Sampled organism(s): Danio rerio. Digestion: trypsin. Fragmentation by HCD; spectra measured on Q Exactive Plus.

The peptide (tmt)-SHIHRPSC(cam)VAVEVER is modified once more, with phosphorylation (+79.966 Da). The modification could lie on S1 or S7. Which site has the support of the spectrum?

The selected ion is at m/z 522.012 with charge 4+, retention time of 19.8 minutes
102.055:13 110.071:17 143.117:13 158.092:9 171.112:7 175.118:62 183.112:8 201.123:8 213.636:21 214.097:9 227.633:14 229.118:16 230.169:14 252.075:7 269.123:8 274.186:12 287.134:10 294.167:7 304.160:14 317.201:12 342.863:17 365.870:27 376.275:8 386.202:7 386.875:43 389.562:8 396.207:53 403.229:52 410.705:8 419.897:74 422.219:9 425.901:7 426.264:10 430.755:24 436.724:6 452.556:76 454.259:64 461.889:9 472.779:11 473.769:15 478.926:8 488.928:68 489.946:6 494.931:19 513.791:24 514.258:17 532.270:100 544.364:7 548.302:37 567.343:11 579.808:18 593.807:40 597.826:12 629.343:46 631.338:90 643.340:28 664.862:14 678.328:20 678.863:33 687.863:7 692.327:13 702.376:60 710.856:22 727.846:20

The answer is S7, corresponding to (tmt)-SHIHRPS(ph)C(cam)VAVEVER. The signal assigned to b2²⁺ at 227.633, b5²⁺ at 430.755 and b2 at 454.259 is compatible with S7 and not with S1.

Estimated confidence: almost certain
Interpreted peaks: immonium E = 102.055, immonium H = 110.071, internal VA-CO = 143.117, y1-NH3 = 158.092, internal VA = 171.112, y1 = 175.118, internal VE-CO = 201.123, b2²⁺ = 227.633, internal VE = 229.118, cleaved tag = 230.169, y2-NH3 = 287.134, internal HR = 294.167, y2 = 304.160, b1 = 317.201, y3-NH3 = 386.202, y3 = 403.229, a2 = 426.264, b5²⁺ = 430.755, b2 = 454.259, b9³⁺ = 461.889, b7-H3PO4²⁺ = 513.791, y4-H2O = 514.258, y4 = 532.270, b3 = 567.343, b8-H3PO4²⁺ = 593.807, y5 = 631.338, b9-H3PO4²⁺ = 643.340, b10-H3PO4²⁺ = 678.863, b9²⁺ = 692.327, y6 = 702.376, y12-H3PO4²⁺ = 710.856, b10²⁺ = 727.846